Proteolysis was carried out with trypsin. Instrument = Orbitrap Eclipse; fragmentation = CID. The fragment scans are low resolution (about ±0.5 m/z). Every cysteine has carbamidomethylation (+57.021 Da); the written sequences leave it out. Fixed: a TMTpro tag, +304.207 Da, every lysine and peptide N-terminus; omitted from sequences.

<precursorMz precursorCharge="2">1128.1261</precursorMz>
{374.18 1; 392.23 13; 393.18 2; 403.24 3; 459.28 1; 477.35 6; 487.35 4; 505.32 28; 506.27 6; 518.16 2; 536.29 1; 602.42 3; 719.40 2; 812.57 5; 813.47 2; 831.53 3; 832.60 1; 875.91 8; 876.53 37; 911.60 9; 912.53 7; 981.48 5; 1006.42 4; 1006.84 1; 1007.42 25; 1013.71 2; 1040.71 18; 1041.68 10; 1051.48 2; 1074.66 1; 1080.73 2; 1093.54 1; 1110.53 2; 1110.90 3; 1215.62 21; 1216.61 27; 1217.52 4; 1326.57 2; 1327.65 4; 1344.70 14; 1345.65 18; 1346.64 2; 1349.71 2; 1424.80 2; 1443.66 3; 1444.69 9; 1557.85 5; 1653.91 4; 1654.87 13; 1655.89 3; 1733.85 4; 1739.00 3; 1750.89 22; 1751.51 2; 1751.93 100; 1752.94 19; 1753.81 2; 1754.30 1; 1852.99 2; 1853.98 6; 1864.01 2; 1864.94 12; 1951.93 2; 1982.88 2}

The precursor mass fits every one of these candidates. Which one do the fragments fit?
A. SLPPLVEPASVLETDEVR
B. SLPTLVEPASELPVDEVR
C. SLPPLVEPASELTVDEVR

The answer is SLPPLVEPASELTVDEVR, option C.

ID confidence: 99%
Assignments:
y3 +EVR 403.24
y7 831.53
y11 1215.62
y12 +E 1344.70
y13 +V 1443.66
y15 +PL 1653.91
y16 +P 1750.89
y16++ 875.91
b1 +S 392.23
b2 +L 505.32
b3 +P 602.42
b5 +PL 812.57
b6 +V 911.60
b7 +E 1040.71
b11 1424.80
b15 1852.99
y12-NH3 1327.65
y16-NH3 1733.85
b2-H2O 487.35
a2 477.35
b1 iso1 393.18
b2 iso1 506.27
y7 iso1 832.60
b7 iso1 1041.68